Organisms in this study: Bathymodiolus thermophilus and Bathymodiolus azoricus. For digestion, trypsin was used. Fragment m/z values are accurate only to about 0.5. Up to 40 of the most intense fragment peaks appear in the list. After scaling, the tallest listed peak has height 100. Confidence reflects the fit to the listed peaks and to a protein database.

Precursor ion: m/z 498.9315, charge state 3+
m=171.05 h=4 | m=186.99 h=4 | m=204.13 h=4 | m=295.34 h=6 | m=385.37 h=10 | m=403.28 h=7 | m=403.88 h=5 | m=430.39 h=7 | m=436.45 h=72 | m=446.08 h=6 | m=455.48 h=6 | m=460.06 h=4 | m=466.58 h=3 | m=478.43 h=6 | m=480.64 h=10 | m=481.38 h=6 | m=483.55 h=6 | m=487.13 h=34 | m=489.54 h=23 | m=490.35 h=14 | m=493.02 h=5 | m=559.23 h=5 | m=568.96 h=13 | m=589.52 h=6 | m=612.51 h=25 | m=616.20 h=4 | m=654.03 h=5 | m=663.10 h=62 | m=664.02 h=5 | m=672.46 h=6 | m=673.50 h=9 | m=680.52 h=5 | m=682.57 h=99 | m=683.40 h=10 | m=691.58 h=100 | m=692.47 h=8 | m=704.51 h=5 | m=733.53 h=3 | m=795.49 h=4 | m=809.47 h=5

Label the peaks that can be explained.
[(171.05, "b2"), (295.34, "y6^2+"), (403.28, "y8^2+"), (559.23, "b6-H2O"), (568.96, "y11^2+"), (589.52, "y6"), (612.51, "y12^2+"), (663.10, "y13^2+"), (682.57, "y14-H2O^2+"), (691.58, "y14^2+"), (704.51, "y7")]

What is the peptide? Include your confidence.
IGTSFAITDGADKAK (99%)

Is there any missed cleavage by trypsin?
Yes, 1; the enzyme did not cut after K13.

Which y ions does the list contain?
y6, y7, y8, y11, y12, y13 and y14.

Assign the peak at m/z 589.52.
Ion: y6. m/z: 589.52. Corresponds to the last 6 residues (GADKAK), charge 1+.